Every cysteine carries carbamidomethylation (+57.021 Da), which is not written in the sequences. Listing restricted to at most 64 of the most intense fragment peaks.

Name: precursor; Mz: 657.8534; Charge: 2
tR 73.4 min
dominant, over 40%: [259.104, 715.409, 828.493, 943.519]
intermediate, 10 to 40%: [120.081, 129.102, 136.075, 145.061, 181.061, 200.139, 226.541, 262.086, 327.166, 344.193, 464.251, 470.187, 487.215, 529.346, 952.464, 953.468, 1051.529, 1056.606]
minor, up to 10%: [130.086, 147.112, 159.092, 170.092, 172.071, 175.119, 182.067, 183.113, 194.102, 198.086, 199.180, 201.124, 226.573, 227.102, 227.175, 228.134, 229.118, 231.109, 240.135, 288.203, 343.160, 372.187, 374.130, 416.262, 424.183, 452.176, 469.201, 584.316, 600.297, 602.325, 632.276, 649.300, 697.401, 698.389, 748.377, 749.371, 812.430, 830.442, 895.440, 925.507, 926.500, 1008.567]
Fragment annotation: {"y2+ +RL": 288.203, "y3+ +Q": 416.262, "y4+ +L": 529.346, "y6+ +GE": 715.409, "y7+ +I": 828.493, "y8+ +D": 943.519, "y9+ +I": 1056.606, "b2+ +SG": 145.061, "b3+ +N": 259.104, "b4+ +I": 372.187, "b5+ +D": 487.215, "b6+ +I": 600.297, "y6-H2O+": 697.401, "y6-NH3+": 698.389, "y8-H2O+": 925.507, "y8-NH3+": 926.500, "b5-H2O+": 469.201, "b5-NH3+": 470.187, "a3+": 231.109, "a4+": 344.193, "GN internal": 172.071, "NI-CO internal": 200.139, "ID-CO internal": 201.124, "NI internal": 228.134, "ID internal": 229.118, "NID internal": 343.160}
Likeliest peptide: SGNIDIGELQRL
Probability correct: 0.99
Modified residues: none | Error: -1.3 ppm | Explained intensity: 61% | Bond coverage: 8 of 11 | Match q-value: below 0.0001 | Protein: Glycoside hydrolase (Ferpe_1204, H9UCP9) | Protein positions: 498-509 | Measured neutral mass: 1313.692 Da | Specificity: one end was not made by the enzyme

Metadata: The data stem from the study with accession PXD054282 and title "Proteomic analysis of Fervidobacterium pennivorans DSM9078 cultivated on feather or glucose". The sample under study is from Fervidobacterium pennivorans DSM 9078. Recorded for this sample: strain: DSM 9078; genome: CP003260. Proteolysis was carried out with trypsin. Acquisition was done on Orbitrap Exploris 480.